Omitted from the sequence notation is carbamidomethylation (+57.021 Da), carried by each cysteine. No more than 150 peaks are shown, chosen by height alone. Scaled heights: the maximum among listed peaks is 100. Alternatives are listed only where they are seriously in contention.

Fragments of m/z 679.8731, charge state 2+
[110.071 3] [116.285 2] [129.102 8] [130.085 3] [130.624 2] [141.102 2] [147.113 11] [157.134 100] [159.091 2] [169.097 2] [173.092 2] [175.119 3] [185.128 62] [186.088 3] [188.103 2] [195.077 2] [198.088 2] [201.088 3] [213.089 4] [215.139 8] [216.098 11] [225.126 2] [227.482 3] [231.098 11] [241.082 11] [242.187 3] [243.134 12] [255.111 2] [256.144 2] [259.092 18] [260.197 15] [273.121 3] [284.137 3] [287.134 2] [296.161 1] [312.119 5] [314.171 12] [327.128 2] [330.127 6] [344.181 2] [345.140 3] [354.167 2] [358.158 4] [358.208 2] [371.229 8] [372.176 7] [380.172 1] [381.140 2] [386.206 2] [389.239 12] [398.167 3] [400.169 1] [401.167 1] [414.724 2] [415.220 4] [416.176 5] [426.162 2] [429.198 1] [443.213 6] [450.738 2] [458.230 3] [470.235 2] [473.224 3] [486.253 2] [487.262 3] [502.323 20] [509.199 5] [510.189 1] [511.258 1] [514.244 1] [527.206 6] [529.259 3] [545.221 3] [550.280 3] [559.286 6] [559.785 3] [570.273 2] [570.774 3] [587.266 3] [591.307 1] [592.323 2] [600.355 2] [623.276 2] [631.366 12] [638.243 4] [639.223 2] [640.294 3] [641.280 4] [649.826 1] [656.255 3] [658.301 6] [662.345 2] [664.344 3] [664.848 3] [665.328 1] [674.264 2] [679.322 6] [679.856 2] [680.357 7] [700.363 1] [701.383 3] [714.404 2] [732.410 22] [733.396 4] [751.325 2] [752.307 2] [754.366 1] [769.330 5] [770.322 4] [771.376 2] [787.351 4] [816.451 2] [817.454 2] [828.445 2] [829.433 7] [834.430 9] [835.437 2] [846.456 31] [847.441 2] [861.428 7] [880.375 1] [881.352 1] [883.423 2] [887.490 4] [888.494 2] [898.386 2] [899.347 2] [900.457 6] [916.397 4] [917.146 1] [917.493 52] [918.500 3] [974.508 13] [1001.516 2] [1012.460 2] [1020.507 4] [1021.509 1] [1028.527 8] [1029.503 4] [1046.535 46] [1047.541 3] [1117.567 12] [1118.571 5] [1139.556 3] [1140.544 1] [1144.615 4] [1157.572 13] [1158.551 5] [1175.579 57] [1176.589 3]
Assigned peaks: y1 +R at 175.119; y5 at 591.307; y6 +A at 662.345; y7 +A at 733.396; y8 +T at 834.430; y9 +W at 1020.507; y10 +P at 1117.567; y10++ at 559.286; b2 +KI at 242.187; y10-H2O++ at 550.280; immonium W at 159.091; y10++ 13C at 559.785; y8 13C at 835.437; y9 13C at 1021.509; y10 13C at 1118.571
Interpretation: KIPWTAASSELR, 90%
Elemental formula: C61H99N17O18
Calculated mass: 1357.7354 Da
Bonds covered: 7 of 11
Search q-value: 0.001
From protein: SRA stem-loop-interacting RNA-binding protein, mitochondrial (SLIRP, Q32P59)
Position in protein: 25-36
Order taken from the database: K1-I2, S8-L11
Apparently also in the isolation window: ALEEANTELELK, charge 2, m/z 680.35; its peaks: y1 at 147.113; b2 at 185.128; y2 at 260.197; b3 at 314.171; y3 at 389.239; b4 at 443.213; y4 at 502.323; y5 at 631.366; y6 at 732.410; y7 at 846.456; y8 at 917.493; y9 at 1046.535; y10 at 1175.579

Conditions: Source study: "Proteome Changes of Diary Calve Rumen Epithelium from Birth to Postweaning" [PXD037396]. Sample species: Bos taurus. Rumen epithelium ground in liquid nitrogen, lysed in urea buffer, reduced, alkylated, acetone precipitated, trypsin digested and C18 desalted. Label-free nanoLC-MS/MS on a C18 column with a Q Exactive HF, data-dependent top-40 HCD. Experimental condition: strain: Holstein; material: rumen epithelium. The proteins were cleaved with trypsin. Measured on Q Exactive HF (HCD).